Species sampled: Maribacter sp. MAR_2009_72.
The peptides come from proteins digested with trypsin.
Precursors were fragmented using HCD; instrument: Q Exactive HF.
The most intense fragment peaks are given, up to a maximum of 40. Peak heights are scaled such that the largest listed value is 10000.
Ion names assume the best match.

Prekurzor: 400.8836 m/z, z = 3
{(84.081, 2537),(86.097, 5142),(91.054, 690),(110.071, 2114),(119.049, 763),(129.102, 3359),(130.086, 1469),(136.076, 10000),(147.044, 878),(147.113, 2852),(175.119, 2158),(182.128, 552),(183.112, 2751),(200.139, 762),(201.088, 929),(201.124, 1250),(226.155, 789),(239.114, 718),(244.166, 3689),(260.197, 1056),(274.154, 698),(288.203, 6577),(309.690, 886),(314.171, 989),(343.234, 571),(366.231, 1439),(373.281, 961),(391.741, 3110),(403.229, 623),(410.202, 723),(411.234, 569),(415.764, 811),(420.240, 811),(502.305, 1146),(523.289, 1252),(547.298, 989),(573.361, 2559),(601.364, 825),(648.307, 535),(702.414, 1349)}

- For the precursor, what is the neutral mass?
  It comes to 1199.629 Da, via (m/z − 1.00728) × 3.

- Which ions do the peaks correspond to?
  175.119 [y1]; 288.203 [y2]; 403.229 [y3]; 601.364 [y5]; 702.414 [y6]; 420.240 [y7²⁺]; 411.234 [y7-H2O²⁺]; 183.112 [int TV-H2O]; 201.124 [int TV]; 239.114 [int TH]; 314.171 [int VVD]; 86.097 [immonium L/I]; 110.071 [immonium H]; 136.076 [immonium Y]

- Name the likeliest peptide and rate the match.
  YPTHTVVDLR
Probability correct: 99%